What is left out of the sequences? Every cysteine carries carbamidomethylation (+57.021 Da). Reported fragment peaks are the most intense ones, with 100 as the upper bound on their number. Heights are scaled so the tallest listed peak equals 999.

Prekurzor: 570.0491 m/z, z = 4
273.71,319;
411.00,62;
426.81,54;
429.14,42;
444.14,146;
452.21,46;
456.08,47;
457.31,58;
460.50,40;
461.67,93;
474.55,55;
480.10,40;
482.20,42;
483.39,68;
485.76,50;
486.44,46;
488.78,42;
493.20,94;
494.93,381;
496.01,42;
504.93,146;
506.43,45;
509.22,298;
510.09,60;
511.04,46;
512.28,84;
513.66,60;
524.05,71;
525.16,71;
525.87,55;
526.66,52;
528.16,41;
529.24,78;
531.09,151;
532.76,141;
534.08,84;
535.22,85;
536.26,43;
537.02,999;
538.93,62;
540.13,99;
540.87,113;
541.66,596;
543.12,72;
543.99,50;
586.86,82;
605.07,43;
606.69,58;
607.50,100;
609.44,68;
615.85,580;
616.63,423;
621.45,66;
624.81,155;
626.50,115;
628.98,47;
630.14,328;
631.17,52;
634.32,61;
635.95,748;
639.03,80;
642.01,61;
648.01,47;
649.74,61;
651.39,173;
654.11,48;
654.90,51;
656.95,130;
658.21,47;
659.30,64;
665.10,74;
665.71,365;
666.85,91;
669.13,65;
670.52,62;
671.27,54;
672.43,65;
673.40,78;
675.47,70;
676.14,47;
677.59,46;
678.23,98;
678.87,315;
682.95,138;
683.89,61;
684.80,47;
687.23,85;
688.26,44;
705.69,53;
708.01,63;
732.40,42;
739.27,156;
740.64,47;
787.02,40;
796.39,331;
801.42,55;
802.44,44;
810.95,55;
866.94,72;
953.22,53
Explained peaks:
* 273.71 = y4^2+
* 675.47 = y5
* 494.93 = y8^2+
* 615.85 = y10^2+
* 665.71 = y11^2+
* 739.27 = y12^2+
* 493.20 = y12^3+
* 796.39 = y13^2+
* 635.95 = y15^3+
* 687.23 = b5
* 801.42 = b6
* 535.22 = b13^3+
* 444.14 = y11^3+ or y7^2+
* 688.26 = b5 isotope
Proposed peptides:
  DEKWQNFVNKTLVETRNR	99%
Modified residues: none
Monoisotopic mass: 2276.1662 Da
Share of listed intensity explained: 29%
Backbone bonds with an ion: 8 of 17
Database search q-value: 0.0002
Source protein: Extragenic suppressor of kinetochore protein 1 (ekc1, O74511)
Order taken from the database: D1-K3, W4-Q5, N9-K10, T11-V13, T15-R18

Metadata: In terms of species, the sample is from Schizosaccharomyces pombe OY26. Peptides were produced with Asp-N as the protease. The fragmentation method was CID, and the measurements were made on LTQ Orbitrap Elite. Expect fragment mass errors of up to 0.5 m/z.